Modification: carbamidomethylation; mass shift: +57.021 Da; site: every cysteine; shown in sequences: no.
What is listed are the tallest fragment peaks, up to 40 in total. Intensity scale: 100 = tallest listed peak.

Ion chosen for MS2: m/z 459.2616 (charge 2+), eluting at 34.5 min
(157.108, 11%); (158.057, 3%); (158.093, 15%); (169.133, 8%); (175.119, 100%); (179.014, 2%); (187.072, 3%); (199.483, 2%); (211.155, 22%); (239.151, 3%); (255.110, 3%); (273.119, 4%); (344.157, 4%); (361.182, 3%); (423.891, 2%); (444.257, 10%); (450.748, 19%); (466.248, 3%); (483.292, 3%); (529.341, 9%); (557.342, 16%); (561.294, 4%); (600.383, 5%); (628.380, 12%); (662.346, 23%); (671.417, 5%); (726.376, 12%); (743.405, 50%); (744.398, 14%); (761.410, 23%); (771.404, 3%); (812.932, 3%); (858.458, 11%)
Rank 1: RVTSIADR
Probability correct: 0.99
Next best: none close
Mods: none
Formula: C37H68N14O13
Theoretical neutral mass: 916.5090 Da
Mass error: -0.4 ppm
Intensity explained: 83%
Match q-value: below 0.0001
Marked peaks:
(157.108, 11%) [y1-H2O]; (158.057, 3%) [none]; (158.093, 15%) [y1-NH3]; (169.133, 8%) [none]; (175.119, 100%) [y1]; (179.014, 2%) [none]; (187.072, 3%) [internal AD]; (199.483, 2%) [none]; (211.155, 22%) [none]; (239.151, 3%) [b2-NH3]; (255.110, 3%) [none]; (273.119, 4%) [y2-NH3]; (344.157, 4%) [y3-NH3]; (361.182, 3%) [y3]; (423.891, 2%) [none]; (444.257, 10%) [b4]; (450.748, 19%) [prec-NH3 2+]; (466.248, 3%) [none]; (483.292, 3%) [none]; (529.341, 9%) [a5]; (557.342, 16%) [b5]; (561.294, 4%) [y5]; (600.383, 5%) [a6]; (628.380, 12%) [b6]; (662.346, 23%) [y6]; (671.417, 5%) [none]; (726.376, 12%) [b7-NH3]; (743.405, 50%) [b7]; (744.398, 14%) [y7-NH3]; (761.410, 23%) [y7]; (771.404, 3%) [none]; (812.932, 3%) [none]; (858.458, 11%) [none]

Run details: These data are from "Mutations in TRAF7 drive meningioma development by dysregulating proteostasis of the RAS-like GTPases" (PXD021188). Biological source: Homo sapiens. Experimental condition: material: primary meningeal cells; extract: tryptic digest, total proteome. enzyme=trypsin. MS used: Q Exactive HF.